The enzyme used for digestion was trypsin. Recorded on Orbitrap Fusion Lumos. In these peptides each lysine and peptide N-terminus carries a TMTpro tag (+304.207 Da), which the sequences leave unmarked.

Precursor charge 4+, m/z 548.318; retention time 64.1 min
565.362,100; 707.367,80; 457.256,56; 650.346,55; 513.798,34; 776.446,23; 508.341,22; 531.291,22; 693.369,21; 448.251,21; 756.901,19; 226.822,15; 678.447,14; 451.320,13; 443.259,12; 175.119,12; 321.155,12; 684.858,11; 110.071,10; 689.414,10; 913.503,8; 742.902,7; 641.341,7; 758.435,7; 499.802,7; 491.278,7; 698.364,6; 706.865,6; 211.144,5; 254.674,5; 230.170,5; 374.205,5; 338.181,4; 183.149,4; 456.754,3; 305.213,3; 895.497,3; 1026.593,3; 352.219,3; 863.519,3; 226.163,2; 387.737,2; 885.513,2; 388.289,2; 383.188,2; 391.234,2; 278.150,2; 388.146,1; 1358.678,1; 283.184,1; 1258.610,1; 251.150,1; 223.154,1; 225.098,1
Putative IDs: {"GEVVSHIASDNVLGGK": "high"}
Modifications: only the fixed ones | Formula: C83[13C]14H162N22[15N]4O30 | Calculated mass: 2189.2301 Da | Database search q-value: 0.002 | Order not fixed by the main ion series: G1-E2, A8-D10
Marked peaks: imm H (110.071); int HI-CO (223.154); int SH (225.098); y1++ (226.163); int HI (251.150); y2++ (254.674); y3++ (283.184); whole tag (305.213); int SHI (338.181); int ASDN (388.146); b6-H2O++ (448.251); y1+ (451.320); b6++ (457.256); b2+ (491.278); y2+ (508.341); b7++ (513.798); y3+ (565.362); b10-H2O++ (641.341); b10++ (650.346); y4+ (678.447); b4+ (689.414); b11-H2O++ (698.364); b11++ (707.367); y12-NH3++ (742.902); b12++ (756.901); b5-H2O+ (758.435); b5+ (776.446); a6+ (885.513); b6-H2O+ (895.497); b6+ (913.503); b7+ (1026.593)